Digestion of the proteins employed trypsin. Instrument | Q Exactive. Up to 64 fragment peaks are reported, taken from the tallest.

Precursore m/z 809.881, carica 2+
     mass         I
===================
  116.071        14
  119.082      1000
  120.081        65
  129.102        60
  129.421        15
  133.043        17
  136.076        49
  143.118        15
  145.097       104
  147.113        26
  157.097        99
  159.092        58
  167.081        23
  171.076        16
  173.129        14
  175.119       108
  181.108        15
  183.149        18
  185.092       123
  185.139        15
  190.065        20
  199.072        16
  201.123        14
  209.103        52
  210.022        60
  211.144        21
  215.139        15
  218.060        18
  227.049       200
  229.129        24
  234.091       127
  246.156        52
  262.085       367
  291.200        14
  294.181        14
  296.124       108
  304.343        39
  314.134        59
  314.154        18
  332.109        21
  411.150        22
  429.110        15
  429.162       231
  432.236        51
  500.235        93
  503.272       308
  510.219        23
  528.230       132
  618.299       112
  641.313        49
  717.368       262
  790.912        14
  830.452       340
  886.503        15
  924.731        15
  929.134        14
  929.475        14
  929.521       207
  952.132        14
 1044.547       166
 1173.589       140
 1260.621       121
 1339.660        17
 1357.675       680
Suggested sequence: TC(+57.02)PSEDVIVDAWAR 0.99
Modified residues: carbamidomethylation on C2 | Monoisotopic mass: 1617.7457 Da | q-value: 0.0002 | Measured neutral mass: 1617.747 Da
Peak assignments: 175.119 y1+; 246.156 y2+; 432.236 y3+; 503.272 y4+; 618.299 y5+; 717.368 y6+; 830.452 y7+; 929.521 y8+; 1044.547 y9+; 1173.589 y10+; 1260.621 y11+; 1357.675 y12+; 262.085 b2+; 229.129 y2-NH3+; 1339.660 y12-H2O+; 234.091 a2+; 157.097 int(PS-CO); 167.081 int(PS-H2O); 185.092 int(PS); 296.124 int(PSE-H2O); 314.134 int(PSE); 332.109 int(SED); 429.162 int(PSED); 528.230 int(PSEDV); 641.313 int(PSEDVI); 133.043 immonium C(cam); 159.092 immonium W